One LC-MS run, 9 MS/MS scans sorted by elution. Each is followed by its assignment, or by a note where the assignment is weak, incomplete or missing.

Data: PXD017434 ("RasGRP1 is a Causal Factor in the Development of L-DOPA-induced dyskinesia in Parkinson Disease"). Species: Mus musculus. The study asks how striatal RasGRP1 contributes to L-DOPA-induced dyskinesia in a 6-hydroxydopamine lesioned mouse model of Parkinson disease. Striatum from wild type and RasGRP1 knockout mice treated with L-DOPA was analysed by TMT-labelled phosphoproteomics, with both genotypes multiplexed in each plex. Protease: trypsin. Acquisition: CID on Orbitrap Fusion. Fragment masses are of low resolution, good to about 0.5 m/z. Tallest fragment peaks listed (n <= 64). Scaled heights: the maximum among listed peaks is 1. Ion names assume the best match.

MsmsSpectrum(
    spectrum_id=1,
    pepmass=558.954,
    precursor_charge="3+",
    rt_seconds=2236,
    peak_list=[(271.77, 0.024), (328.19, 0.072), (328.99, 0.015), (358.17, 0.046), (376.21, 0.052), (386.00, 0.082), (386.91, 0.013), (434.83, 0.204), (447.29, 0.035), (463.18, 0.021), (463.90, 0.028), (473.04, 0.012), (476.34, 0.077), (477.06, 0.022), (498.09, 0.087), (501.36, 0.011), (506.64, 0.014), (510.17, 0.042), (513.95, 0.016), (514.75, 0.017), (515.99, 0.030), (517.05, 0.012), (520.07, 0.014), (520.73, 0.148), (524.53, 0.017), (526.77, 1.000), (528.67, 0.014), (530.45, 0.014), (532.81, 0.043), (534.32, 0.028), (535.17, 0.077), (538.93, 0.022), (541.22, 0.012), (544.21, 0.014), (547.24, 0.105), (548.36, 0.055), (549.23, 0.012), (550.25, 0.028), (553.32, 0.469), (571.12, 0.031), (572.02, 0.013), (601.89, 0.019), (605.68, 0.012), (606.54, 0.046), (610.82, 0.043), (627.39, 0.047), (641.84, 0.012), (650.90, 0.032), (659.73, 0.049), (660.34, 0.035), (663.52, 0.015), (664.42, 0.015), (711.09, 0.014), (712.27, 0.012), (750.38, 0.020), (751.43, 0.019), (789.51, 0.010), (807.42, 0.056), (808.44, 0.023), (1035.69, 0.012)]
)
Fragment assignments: {"y1": 376.21, "y2": 447.29, "y3": 534.32, "y6": 807.42, "b5^2+": 434.83, "b6^2+": 463.18, "b8^2+": 571.12, "b3-98^2+": 271.77, "b4-98^2+": 328.19, "b5-98^2+ or b1": 386.00, "b7-18^2+ or b7-17^2+": 498.09, "parent-98^3+": 526.77, "y6 isotope": 808.44}
Best hit: [TMT6plex]-RSS[Phospho]LDGSESAK[TMT6plex] (prob. 0.70); or [TMT6plex]-RS[Phospho]SLDGSESAK[TMT6plex] (prob. 0.25)
Same sequence; the site is what is uncertain.

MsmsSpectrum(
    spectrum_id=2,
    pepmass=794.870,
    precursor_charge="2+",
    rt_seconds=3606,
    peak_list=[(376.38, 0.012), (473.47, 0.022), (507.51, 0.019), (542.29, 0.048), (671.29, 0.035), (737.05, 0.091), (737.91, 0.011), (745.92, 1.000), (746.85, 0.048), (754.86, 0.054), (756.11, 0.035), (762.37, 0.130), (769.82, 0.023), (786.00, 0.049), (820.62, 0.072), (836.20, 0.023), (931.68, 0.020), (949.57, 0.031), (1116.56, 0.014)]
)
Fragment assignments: {"y1": 376.38, "y2": 507.51, "y5": 820.62, "y6": 949.57, "b2": 473.47, "y6-18": 931.68, "b3-98": 542.29, "b4-98": 671.29, "parent-98^2+": 745.92, "parent-18^2+": 786.00}
Best hit: [TMT6plex]-NES[Phospho]EPSEMK[TMT6plex] (prob. 0.99)

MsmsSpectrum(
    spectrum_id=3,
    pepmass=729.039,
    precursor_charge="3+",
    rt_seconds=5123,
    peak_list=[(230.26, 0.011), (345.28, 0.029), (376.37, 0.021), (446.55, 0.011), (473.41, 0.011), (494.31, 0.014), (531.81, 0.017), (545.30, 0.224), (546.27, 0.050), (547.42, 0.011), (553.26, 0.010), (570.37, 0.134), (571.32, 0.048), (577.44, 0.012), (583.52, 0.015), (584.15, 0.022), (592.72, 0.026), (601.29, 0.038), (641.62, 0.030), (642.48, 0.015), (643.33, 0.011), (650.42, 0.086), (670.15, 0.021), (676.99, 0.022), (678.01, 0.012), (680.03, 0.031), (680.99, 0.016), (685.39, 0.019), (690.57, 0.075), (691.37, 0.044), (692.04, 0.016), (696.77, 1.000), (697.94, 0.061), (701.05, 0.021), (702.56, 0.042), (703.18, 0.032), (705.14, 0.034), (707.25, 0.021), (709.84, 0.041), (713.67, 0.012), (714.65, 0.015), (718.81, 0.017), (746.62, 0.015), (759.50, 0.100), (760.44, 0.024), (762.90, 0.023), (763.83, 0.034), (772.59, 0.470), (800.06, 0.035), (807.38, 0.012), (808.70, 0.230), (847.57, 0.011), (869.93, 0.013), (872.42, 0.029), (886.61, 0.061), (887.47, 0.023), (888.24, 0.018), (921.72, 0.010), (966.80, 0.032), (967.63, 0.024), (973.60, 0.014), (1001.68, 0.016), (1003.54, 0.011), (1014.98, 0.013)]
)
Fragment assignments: {"y1": 376.37, "y3": 570.37, "y5": 772.59, "y6": 886.61, "y8^2+": 680.03, "b1": 345.28, "b7^2+": 650.42, "b10^2+": 808.70, "b3-98": 545.30, "b7-98^2+": 601.29, "b10-98^2+": 759.50, "parent-98^3+": 696.77, "b3-98 isotope": 546.27, "y3 isotope": 571.32, "y6 isotope": 887.47}
Best hit: [TMT6plex]-DMS[Phospho]PSK[TMT6plex]DNMAPPK[TMT6plex] (prob. 0.70); or [TMT6plex]-DMSPS[Phospho]K[TMT6plex]DNMAPPK[TMT6plex] (prob. 0.25)
Same sequence; the site is what is uncertain.

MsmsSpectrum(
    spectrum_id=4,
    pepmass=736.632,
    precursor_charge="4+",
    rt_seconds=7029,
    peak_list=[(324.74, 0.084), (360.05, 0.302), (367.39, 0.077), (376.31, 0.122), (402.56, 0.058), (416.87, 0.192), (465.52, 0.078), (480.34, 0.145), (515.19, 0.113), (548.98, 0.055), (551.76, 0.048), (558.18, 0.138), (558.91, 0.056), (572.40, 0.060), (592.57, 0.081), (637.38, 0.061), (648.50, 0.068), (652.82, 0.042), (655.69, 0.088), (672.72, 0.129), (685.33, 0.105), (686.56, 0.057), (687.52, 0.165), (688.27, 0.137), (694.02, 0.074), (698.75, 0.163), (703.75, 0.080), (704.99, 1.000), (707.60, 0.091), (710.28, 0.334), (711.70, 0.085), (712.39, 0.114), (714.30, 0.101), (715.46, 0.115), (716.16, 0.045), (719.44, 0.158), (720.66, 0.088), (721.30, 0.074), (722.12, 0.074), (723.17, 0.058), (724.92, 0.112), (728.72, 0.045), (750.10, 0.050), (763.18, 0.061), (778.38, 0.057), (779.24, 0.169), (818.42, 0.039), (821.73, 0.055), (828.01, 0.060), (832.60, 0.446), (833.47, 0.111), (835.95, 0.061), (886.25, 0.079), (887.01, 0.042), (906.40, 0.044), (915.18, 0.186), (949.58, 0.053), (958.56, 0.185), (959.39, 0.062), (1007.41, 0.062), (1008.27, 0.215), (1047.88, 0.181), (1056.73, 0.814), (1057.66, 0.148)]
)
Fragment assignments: {"y13^2+": 779.24, "y14^2+": 835.95, "y16^2+": 915.18, "y17^2+": 958.56, "y18^2+": 1008.27, "y19^2+": 1056.73, "y19^3+": 704.99, "b1": 367.39, "b2": 480.34, "b4": 648.50, "b4^2+": 324.74, "b5": 719.44, "b5^2+": 360.05, "b6": 832.60, "b6^2+": 416.87, "b11^2+": 637.38, "b12^2+": 694.02, "parent-98^4+": 712.39, "b6 isotope": 833.47}
Best hit: [TMT6plex]-HIPAALPVSGTLSS[Phospho]SNPDLLQSHHR (prob. 0.30); or [TMT6plex]-HIPAALPVSGTLSSSNPDLLQS[Phospho]HHR (prob. 0.25); or [TMT6plex]-HIPAALPVSGTLSSS[Phospho]NPDLLQSHHR (prob. 0.25); or [TMT6plex]-HIPAALPVSGTLS[Phospho]SSNPDLLQSHHR (prob. 0.15)
Same sequence; the site is what is uncertain.

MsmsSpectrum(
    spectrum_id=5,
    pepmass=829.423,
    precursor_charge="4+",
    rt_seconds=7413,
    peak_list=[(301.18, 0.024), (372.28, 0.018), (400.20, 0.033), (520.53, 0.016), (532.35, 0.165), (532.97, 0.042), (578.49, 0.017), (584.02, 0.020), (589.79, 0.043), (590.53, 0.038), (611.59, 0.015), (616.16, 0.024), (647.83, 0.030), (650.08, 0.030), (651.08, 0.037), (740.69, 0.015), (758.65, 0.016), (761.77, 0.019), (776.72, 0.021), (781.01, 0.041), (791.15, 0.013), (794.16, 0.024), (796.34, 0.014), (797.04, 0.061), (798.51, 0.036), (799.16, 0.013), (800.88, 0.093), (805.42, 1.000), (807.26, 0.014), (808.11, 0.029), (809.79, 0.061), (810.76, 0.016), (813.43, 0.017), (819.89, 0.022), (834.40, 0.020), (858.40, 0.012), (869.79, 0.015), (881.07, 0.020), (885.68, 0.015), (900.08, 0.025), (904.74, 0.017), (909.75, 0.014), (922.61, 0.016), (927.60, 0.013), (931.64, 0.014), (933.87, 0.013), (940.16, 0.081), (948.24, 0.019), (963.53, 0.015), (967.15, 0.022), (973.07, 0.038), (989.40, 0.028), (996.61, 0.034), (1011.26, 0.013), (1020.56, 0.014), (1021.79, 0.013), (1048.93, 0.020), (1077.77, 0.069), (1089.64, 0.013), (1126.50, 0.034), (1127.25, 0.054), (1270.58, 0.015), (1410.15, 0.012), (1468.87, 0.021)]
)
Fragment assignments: {"y6^2+": 532.35, "y7^2+": 589.79, "b1": 301.18, "b2": 400.20, "b13": 1468.87, "b19^2+": 1126.50, "b19-98^2+": 1077.77, "b22-98^3+": 900.08, "y22^3+ or y23-98^3+": 940.16, "parent-98^4+": 805.42}
Best hit: [TMT6plex]-AVPNVDAGSIISDTERS[Phospho]DDGK[TMT6plex]ESGK[TMT6plex] (prob. 0.45); or [TMT6plex]-AVPNVDAGSIISDT[Phospho]ERSDDGK[TMT6plex]ESGK[TMT6plex] (prob. 0.25); or [TMT6plex]-AVPNVDAGSIIS[Phospho]DTERSDDGK[TMT6plex]ESGK[TMT6plex] (prob. 0.15); or [TMT6plex]-AVPNVDAGS[Phospho]IISDTERSDDGK[TMT6plex]ESGK[TMT6plex] (prob. 0.15)
Same sequence; the site is what is uncertain.

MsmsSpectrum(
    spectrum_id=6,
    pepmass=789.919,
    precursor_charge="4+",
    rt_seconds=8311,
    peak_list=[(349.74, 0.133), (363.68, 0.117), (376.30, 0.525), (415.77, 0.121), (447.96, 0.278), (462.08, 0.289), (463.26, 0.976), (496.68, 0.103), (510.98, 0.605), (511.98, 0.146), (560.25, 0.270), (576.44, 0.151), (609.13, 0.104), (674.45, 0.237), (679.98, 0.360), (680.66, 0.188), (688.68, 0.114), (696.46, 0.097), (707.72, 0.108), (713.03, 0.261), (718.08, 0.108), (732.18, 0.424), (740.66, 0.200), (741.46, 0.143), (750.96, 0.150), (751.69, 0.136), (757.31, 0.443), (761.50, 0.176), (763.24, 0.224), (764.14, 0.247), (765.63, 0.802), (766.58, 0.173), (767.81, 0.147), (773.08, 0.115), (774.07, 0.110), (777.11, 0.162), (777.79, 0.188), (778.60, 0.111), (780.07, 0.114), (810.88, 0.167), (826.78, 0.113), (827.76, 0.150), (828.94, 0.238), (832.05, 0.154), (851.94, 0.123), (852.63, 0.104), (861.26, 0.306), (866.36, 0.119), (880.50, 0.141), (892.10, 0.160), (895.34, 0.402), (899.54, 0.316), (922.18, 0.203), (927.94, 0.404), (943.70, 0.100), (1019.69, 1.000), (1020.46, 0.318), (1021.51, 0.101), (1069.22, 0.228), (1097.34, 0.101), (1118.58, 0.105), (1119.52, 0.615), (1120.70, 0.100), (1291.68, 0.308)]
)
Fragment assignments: {"y1": 376.30, "y2": 463.26, "y3": 576.44, "y12^2+": 827.76, "y13^2+": 892.10, "y14^2+": 927.94, "y16^2+": 1019.69, "y16^3+": 679.98, "y17^2+": 1069.22, "b4": 560.25, "b9": 1119.52, "b10-98 or y18^2+": 1118.58, "parent-98^4+": 765.63, "b9 isotope": 1120.70}
Best hit: [TMT6plex]-TSAAS[Phospho]PPVVPSAEQPRPIVEEELSK[TMT6plex] (prob. 0.90); or [TMT6plex]-TS[Phospho]AASPPVVPSAEQPRPIVEEELSK[TMT6plex] (prob. 0.05)
Same sequence; the site is what is uncertain.

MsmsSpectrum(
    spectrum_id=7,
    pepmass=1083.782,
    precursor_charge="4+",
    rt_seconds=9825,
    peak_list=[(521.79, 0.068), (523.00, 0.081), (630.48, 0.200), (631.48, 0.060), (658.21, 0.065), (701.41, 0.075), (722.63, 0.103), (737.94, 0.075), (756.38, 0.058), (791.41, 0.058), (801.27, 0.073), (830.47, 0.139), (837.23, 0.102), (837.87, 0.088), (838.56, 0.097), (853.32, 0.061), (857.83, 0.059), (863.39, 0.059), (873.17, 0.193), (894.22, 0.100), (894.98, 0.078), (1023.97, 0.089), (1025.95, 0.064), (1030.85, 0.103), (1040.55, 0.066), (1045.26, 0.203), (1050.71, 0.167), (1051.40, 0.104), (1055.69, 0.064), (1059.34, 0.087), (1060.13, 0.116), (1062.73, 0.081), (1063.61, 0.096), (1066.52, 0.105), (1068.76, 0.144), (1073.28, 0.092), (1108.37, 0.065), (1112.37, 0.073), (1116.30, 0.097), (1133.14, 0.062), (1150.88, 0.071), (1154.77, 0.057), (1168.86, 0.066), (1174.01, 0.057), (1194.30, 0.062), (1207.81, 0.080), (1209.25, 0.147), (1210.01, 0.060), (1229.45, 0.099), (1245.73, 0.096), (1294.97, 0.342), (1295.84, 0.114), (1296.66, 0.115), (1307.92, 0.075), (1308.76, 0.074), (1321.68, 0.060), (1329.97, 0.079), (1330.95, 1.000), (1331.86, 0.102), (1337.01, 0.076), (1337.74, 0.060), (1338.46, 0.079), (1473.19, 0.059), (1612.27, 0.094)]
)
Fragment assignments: {"y5": 630.48, "y6": 701.41, "y7": 830.47, "y16^2+": 873.17, "y20^2+": 1073.28, "y21^2+": 1108.37, "b3": 791.41, "b8^2+": 658.21, "b13^2+": 894.22, "b16^2+": 1030.85, "b22^2+": 1294.97, "y20-98^2+": 1023.97, "b8-18": 1296.66, "y5 isotope": 631.48}
Best hit: [TMT6plex]-K[TMT6plex]GFPELALGTQDAGSEGAADDVAPSS[Phospho]PNPALEAPTQER (prob. 0.75); or [TMT6plex]-K[TMT6plex]GFPELALGTQDAGSEGAADDVAPS[Phospho]SPNPALEAPTQER (prob. 0.15)
Same sequence; the site is what is uncertain.

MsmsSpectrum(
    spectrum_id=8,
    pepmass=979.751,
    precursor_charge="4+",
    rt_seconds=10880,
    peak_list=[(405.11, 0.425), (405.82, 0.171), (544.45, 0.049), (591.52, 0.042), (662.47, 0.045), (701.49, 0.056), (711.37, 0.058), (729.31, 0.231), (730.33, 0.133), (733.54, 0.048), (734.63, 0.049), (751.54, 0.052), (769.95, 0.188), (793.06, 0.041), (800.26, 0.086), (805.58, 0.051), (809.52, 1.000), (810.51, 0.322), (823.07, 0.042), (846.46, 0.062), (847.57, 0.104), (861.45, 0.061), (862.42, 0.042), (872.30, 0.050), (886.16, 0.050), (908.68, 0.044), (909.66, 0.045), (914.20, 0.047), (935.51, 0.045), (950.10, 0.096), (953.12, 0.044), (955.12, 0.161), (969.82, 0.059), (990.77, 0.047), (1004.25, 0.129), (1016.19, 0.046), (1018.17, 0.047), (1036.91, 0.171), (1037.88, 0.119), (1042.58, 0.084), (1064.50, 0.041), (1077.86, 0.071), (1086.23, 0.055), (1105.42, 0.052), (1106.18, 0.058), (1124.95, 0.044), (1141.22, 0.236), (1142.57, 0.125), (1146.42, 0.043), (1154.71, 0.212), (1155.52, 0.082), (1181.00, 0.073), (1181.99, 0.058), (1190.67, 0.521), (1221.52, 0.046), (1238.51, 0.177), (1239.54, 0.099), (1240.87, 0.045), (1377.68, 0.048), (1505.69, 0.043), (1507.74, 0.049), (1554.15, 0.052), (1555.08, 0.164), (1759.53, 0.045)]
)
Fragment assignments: {"y3": 544.45, "y6": 809.52, "y6^2+": 405.11, "y7": 908.68, "y16^2+": 861.45, "y18^2+": 969.82, "b4": 662.47, "b5": 733.54, "b6": 846.46, "b13": 1507.74, "b22^2+": 1154.71, "a8": 1042.58, "y22^2+ or b23-98^2+": 1141.22, "b10 or b24^2+": 1238.51, "y6 isotope": 810.51}
Best hit: [TMT6plex]-DVFAALGS[Phospho]PAPATGASGQASELAPSTADSAVPPAPAK[TMT6plex] (prob. 0.40); or [TMT6plex]-DVFAALGSPAPATGASGQAS[Phospho]ELAPSTADSAVPPAPAK[TMT6plex] (prob. 0.30); or [TMT6plex]-DVFAALGSPAPATGAS[Phospho]GQASELAPSTADSAVPPAPAK[TMT6plex] (prob. 0.10)
Same sequence; the site is what is uncertain.

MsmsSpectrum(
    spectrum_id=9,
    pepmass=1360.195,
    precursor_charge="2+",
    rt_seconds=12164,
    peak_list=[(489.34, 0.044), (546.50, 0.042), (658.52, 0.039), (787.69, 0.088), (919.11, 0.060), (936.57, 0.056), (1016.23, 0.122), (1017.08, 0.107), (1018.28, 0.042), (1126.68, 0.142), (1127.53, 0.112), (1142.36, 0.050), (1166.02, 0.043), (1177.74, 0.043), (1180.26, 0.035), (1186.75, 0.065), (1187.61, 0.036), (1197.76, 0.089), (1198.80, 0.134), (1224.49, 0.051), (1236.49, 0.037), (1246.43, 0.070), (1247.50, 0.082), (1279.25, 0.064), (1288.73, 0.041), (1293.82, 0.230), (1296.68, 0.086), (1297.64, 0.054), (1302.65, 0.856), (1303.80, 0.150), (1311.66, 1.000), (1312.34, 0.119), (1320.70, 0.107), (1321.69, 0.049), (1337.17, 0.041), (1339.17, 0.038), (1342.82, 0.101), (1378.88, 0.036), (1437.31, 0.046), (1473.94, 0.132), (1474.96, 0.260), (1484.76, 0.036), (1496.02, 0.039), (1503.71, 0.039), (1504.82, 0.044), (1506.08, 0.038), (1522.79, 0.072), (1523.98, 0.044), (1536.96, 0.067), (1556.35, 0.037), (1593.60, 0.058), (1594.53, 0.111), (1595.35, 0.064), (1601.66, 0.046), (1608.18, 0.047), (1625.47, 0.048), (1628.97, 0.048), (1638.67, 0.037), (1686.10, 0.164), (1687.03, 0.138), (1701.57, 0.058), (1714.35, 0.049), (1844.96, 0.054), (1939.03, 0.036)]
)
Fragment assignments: {"y2": 489.34, "y3": 546.50, "y5": 787.69, "y8": 1126.68, "y9": 1197.76, "y11": 1473.94, "y13": 1686.10, "b9": 1246.43, "b11": 1522.79, "b12": 1593.60, "y10-17": 1293.82, "b7-98": 936.57, "b7-18": 1016.23, "b11-18": 1504.82, "y8 isotope": 1127.53, "b11 isotope": 1523.98, "y13 isotope": 1687.03}
Best hit: [TMT6plex]-AS[Phospho]TFC[Carbamidomethyl]GTPDYIAPEILQGLK[TMT6plex] (prob. 0.35); or [TMT6plex]-ASTFC[Carbamidomethyl]GT[Phospho]PDYIAPEILQGLK[TMT6plex] (prob. 0.30); or [TMT6plex]-AST[Phospho]FC[Carbamidomethyl]GTPDYIAPEILQGLK[TMT6plex] (prob. 0.20)
Same sequence; the site is what is uncertain.